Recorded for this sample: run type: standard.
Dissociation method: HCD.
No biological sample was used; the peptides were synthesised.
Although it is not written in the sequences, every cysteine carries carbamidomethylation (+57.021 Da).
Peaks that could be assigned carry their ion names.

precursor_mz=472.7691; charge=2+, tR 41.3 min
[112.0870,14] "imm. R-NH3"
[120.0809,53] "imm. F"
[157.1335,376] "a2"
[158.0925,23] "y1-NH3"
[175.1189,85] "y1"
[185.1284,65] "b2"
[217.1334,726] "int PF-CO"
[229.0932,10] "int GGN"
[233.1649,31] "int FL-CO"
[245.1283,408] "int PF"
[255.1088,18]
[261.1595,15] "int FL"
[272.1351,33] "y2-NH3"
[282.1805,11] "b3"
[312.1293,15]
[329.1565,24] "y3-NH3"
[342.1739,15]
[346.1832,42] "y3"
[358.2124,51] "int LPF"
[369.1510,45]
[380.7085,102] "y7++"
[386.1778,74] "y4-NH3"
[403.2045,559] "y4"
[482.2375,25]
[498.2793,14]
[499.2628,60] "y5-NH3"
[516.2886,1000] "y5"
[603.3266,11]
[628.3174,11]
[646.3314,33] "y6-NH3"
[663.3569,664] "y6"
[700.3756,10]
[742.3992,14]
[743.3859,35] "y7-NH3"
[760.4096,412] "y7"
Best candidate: ALPFLGGNR
Probability: 99%
Share of listed intensity explained: 96%; Backbone bonds with an ion: 6 of 8; Order not fixed by the main ion series: A1-L2, G7-N8